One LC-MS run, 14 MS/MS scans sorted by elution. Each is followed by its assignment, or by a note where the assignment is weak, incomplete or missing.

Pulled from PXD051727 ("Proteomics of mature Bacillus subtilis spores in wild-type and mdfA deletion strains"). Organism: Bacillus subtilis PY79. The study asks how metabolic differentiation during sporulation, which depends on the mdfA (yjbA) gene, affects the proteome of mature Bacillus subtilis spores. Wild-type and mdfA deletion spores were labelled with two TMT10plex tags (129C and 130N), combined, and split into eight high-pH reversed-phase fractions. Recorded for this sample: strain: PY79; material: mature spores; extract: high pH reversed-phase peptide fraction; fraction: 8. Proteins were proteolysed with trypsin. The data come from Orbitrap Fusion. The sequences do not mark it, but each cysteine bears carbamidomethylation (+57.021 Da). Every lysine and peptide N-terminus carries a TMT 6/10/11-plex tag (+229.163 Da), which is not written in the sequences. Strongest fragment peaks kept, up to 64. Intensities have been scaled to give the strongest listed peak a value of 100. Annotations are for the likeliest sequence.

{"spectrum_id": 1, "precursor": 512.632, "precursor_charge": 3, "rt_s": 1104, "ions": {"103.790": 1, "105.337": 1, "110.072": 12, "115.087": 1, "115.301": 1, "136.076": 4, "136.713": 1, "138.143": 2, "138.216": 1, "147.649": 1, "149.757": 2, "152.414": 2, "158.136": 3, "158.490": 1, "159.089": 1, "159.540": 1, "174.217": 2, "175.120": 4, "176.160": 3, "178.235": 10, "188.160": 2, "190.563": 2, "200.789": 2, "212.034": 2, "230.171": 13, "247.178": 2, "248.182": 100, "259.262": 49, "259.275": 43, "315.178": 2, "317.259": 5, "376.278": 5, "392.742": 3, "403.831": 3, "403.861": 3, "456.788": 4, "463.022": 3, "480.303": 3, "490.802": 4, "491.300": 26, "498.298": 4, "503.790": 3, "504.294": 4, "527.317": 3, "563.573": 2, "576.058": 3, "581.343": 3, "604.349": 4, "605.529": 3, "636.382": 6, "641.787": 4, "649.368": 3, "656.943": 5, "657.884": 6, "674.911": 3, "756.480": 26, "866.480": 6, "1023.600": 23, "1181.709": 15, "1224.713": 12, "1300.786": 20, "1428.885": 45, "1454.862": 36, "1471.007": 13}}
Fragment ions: none
Candidate: no peptide assigned

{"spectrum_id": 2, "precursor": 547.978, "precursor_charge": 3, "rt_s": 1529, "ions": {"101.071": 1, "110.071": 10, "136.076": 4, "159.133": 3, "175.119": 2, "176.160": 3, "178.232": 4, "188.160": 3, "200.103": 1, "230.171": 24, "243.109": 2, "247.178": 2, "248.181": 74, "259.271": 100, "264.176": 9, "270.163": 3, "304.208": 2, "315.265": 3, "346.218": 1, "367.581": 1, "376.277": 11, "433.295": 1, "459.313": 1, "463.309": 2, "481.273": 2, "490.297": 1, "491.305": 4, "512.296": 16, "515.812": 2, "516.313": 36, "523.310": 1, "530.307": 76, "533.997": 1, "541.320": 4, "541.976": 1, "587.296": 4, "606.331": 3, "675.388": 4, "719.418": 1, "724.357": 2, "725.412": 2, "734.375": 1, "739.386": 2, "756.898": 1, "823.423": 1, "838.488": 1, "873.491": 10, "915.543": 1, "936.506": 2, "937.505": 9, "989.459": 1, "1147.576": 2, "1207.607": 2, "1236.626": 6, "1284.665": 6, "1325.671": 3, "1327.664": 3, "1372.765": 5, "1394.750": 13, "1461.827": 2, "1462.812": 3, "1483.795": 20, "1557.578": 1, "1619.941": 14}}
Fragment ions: none
Candidate: not identified

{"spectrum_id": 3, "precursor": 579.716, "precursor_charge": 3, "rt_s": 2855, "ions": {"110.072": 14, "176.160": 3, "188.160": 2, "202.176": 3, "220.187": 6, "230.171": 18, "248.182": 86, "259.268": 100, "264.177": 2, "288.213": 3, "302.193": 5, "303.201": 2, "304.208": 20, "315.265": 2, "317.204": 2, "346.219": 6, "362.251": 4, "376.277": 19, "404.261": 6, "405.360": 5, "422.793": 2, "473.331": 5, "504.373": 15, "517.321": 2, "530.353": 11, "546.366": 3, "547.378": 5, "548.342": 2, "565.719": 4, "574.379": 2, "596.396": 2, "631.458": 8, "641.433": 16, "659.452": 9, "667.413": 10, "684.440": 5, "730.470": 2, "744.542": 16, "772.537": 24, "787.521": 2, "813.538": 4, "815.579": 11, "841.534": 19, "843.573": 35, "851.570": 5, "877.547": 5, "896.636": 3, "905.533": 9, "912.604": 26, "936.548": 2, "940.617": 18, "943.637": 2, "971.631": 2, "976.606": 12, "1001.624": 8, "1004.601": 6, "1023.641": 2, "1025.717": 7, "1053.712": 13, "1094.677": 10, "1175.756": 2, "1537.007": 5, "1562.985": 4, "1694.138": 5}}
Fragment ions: none
Candidate: unassigned

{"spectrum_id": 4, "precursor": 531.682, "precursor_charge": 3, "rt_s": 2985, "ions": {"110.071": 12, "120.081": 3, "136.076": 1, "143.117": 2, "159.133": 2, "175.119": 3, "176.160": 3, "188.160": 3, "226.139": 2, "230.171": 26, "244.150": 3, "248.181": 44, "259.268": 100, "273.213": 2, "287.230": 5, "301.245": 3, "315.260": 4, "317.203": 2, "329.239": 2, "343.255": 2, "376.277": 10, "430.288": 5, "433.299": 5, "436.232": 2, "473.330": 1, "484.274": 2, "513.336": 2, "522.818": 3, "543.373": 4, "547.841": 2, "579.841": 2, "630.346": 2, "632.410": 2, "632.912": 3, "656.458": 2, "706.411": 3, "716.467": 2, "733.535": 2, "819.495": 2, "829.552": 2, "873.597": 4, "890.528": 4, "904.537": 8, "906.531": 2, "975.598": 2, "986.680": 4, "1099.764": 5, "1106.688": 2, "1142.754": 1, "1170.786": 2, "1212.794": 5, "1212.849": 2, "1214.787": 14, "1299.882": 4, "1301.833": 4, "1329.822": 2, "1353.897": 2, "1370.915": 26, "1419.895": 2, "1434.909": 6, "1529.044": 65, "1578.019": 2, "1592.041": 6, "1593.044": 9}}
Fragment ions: 376.277 y1, 733.535 y2, 317.203 b1, 430.288 b2, 543.373 b3, 656.458 b4, 873.597 y4-64, 986.680 y5-64, 1099.764 y6-64, 1212.849 y7-64, 1593.044 prec, 230.171 whole tag
Candidate: SLILGM(+15.99)KK, probability 0.80

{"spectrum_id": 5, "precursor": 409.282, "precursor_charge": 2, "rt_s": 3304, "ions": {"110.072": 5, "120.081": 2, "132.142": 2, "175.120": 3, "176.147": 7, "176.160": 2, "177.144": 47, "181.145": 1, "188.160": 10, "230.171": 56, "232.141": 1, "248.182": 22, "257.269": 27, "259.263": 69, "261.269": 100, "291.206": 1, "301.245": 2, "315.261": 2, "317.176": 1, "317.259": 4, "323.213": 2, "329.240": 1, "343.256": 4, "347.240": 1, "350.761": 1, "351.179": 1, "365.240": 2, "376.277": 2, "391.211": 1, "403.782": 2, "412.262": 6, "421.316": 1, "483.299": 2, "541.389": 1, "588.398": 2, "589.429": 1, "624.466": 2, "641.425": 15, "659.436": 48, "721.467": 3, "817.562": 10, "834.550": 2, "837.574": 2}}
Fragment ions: none
Candidate: no reliable match

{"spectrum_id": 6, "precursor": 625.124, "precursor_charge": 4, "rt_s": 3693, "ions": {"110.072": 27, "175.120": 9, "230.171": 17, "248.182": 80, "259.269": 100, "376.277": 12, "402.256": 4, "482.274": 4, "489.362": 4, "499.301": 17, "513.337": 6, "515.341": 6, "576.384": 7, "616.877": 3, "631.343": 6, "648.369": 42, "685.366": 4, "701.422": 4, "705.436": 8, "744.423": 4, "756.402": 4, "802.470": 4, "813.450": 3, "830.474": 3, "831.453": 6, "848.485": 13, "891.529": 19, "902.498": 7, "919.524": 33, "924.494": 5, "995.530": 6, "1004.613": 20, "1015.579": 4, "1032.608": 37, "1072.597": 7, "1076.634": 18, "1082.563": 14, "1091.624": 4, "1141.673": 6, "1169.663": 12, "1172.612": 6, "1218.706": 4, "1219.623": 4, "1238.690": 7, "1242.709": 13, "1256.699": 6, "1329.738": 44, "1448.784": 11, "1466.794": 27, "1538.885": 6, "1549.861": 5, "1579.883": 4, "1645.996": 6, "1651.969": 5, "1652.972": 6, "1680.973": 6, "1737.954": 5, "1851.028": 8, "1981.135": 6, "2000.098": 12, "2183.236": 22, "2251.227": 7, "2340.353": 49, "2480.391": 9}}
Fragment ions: 376.277 y1, 489.362 y2, 705.436 y4, 802.470 y12^2, 701.422 y10-17^2, 1218.706 b7-17, 1549.861 b10-17, 230.171 whole tag
Candidate: SKGYANRPSFLISEIK, probability 0.70

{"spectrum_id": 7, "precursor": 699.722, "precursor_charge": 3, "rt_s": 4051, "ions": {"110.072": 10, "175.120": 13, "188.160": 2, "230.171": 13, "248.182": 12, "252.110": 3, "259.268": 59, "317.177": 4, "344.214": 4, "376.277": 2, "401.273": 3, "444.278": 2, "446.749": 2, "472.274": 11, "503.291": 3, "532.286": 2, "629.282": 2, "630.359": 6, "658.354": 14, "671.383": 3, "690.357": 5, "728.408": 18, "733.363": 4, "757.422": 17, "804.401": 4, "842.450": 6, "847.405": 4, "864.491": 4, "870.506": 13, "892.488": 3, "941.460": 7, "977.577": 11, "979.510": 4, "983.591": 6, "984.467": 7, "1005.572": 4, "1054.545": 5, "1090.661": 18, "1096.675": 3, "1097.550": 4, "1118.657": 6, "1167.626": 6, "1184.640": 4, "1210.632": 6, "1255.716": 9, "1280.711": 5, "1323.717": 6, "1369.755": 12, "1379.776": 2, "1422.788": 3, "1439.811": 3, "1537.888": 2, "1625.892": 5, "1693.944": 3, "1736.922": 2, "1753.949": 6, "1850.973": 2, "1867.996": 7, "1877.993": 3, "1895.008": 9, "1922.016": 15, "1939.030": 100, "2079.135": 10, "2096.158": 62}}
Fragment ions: 175.120 y1, 317.177 y5^2, 979.510 y8, 1753.949 y15, 344.214 b1, 892.488 b6, 1005.572 b7, 1118.657 b8, 1736.922 y15-17, 690.357 b4-17, 230.171 whole tag
Candidate: NLSYANLIQAFSRTNR, probability 0.45

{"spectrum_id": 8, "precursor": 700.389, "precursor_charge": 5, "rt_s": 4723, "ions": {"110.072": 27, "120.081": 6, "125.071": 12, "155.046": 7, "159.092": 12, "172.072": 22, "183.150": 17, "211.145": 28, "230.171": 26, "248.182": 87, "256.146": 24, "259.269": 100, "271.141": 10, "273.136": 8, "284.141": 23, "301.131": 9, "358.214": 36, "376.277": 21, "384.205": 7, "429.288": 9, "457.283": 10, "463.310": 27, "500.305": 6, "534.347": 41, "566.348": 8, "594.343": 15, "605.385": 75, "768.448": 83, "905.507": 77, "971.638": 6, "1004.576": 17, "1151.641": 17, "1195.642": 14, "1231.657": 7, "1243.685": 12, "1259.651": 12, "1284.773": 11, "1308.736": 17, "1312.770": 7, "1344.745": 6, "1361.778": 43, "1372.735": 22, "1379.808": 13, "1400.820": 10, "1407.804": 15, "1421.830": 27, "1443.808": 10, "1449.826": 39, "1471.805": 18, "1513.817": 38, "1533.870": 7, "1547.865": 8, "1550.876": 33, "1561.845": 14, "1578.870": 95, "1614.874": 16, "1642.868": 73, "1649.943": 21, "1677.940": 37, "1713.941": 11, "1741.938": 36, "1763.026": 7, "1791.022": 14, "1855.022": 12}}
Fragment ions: none
Candidate: unassigned

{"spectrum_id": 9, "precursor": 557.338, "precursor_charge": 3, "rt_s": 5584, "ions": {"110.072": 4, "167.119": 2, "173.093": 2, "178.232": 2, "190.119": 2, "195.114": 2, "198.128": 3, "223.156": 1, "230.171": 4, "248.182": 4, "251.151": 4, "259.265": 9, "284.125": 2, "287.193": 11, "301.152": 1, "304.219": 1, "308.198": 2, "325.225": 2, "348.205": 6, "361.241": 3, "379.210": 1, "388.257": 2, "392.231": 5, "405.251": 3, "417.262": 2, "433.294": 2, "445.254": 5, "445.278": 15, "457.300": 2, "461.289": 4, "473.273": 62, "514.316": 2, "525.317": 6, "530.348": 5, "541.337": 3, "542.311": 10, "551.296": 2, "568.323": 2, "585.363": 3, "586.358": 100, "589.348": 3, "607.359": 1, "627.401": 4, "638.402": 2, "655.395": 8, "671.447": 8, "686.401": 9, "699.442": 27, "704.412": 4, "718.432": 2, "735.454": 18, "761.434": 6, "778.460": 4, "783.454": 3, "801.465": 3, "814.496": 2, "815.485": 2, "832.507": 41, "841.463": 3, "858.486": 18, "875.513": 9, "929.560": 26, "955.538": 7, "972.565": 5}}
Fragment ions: none
Candidate: unassigned

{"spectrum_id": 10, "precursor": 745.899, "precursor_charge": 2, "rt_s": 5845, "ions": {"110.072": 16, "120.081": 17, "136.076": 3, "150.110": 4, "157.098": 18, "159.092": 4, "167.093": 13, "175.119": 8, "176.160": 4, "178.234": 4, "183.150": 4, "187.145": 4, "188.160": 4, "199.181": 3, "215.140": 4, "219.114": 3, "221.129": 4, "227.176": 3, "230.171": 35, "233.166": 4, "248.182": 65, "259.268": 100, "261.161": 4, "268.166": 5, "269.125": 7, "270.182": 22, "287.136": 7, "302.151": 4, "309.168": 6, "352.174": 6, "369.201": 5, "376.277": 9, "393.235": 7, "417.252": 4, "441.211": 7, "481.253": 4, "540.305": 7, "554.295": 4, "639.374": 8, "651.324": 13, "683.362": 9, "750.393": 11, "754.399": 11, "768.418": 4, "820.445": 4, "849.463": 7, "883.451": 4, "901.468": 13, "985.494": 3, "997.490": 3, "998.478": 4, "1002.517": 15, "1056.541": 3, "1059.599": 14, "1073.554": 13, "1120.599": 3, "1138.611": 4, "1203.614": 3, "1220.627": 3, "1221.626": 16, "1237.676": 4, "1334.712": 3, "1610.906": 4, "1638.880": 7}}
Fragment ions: none
Candidate: unassigned

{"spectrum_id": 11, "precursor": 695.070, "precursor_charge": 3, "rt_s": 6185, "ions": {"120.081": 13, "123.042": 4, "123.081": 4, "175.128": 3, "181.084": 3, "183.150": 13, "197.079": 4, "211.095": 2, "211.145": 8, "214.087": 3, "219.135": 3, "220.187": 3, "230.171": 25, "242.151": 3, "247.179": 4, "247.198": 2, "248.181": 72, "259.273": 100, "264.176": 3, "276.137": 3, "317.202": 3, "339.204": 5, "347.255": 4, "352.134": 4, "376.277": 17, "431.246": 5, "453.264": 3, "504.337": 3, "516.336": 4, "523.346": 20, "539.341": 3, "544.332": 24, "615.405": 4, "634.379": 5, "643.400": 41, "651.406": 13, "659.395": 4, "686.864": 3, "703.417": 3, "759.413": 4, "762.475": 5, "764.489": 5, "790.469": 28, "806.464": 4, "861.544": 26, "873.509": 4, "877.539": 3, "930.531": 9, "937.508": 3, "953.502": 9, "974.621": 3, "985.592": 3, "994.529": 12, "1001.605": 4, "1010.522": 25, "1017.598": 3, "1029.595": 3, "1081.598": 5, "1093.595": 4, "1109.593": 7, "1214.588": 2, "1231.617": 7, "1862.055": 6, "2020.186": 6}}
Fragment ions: none
Candidate: unknown

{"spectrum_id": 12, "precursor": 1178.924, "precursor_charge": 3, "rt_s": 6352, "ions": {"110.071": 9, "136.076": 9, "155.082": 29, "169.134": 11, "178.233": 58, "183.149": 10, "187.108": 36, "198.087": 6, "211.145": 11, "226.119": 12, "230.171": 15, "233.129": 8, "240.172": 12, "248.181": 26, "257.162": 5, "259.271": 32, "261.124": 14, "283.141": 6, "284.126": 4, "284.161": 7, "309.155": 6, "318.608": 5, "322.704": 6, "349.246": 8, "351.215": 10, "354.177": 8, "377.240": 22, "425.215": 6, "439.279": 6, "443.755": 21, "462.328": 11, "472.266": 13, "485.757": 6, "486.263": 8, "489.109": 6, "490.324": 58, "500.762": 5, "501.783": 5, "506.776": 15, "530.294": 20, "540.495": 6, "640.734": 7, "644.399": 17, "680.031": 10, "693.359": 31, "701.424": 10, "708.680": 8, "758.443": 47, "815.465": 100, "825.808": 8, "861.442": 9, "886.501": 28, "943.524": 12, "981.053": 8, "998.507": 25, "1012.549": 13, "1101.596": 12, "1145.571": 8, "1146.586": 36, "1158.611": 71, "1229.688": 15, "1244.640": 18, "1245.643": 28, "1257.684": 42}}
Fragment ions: none
Candidate: not identified

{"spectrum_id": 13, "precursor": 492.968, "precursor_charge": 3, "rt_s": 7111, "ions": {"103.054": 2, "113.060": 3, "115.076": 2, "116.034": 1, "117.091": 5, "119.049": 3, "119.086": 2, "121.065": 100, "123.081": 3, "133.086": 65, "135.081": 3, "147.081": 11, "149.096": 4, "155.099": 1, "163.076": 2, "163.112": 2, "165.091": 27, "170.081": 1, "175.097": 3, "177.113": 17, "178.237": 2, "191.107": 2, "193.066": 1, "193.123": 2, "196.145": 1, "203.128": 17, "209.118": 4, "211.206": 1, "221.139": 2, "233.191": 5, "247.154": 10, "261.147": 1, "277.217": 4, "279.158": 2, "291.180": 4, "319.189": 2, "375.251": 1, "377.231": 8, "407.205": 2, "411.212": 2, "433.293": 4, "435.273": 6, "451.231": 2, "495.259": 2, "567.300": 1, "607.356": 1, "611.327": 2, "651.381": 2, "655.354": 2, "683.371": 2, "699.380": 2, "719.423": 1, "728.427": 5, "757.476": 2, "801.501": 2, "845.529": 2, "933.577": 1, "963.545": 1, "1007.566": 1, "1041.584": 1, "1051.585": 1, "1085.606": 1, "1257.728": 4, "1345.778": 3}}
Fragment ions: none
Candidate: no reliable match

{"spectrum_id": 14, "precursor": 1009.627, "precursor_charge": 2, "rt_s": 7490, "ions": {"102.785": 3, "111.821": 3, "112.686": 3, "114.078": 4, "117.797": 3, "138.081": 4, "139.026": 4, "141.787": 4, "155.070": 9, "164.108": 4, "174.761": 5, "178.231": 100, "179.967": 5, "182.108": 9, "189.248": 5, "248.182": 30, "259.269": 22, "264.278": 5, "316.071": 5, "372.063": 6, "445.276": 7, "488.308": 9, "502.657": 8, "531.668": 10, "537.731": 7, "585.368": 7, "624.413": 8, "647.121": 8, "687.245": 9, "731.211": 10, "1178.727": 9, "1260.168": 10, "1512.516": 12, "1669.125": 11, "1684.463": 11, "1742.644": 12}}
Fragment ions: none
Candidate: not identified